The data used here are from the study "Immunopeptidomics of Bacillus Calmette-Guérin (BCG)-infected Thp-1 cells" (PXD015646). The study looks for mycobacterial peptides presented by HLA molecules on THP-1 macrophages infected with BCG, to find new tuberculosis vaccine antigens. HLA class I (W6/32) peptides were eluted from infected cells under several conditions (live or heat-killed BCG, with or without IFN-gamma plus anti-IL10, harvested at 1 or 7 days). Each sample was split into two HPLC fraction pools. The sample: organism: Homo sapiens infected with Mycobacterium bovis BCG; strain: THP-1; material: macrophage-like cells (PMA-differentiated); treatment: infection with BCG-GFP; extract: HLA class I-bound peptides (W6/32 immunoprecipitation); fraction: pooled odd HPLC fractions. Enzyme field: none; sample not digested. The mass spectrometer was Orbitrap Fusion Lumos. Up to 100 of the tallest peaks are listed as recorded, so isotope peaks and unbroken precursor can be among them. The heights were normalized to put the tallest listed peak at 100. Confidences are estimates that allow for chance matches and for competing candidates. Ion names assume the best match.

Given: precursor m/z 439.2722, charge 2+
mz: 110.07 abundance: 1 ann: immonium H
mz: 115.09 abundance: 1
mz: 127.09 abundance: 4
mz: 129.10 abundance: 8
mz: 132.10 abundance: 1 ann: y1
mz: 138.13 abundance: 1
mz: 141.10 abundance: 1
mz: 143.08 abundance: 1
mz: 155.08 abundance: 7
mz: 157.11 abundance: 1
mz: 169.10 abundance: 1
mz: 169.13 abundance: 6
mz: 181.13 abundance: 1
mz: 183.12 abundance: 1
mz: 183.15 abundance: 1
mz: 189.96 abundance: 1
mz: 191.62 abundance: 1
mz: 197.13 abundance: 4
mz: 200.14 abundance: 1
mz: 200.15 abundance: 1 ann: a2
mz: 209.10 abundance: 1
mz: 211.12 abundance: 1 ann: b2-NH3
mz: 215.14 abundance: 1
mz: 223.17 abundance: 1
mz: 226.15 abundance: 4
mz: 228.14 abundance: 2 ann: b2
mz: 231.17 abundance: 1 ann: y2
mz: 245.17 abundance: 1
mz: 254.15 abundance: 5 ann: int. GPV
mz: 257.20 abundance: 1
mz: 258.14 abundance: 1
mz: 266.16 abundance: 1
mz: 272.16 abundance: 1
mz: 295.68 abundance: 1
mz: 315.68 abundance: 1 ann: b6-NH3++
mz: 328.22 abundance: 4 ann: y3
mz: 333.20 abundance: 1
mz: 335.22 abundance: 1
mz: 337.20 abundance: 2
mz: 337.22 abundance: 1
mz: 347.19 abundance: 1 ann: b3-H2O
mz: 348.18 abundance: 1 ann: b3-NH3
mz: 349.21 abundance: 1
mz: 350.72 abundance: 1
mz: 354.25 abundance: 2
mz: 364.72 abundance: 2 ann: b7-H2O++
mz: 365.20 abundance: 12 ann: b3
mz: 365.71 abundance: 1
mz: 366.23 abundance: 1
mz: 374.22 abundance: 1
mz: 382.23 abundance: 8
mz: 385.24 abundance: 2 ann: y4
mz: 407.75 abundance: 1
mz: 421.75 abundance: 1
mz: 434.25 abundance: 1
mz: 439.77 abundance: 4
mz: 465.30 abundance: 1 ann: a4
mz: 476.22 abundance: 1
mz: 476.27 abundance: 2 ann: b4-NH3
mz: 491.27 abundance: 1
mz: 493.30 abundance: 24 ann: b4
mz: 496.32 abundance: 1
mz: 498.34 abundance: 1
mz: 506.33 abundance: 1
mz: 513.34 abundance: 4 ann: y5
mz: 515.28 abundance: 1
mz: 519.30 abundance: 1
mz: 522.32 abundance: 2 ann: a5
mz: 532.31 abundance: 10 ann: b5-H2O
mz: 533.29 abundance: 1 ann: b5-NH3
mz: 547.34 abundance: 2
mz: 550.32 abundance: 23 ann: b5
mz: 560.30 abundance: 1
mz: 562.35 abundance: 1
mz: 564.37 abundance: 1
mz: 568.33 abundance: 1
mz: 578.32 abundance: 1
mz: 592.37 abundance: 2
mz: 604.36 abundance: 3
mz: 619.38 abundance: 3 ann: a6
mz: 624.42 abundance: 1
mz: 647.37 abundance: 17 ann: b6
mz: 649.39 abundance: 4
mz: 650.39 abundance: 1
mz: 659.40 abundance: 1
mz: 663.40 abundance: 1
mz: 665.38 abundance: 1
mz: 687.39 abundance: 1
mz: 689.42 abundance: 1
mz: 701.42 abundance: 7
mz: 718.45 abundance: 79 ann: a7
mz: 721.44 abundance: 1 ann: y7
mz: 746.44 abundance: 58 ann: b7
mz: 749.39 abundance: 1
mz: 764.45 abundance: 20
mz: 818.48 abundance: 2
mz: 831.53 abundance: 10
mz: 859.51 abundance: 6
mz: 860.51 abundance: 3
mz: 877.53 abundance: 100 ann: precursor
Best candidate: RAHKGPVL, 99%
Modified residues: none; Chemical formula: C39H68N14O9; Share of listed intensity explained: 73%; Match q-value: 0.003; Protein: Striatin (STRN, O43815); Location: 513-520; Order not shown by the fragments: none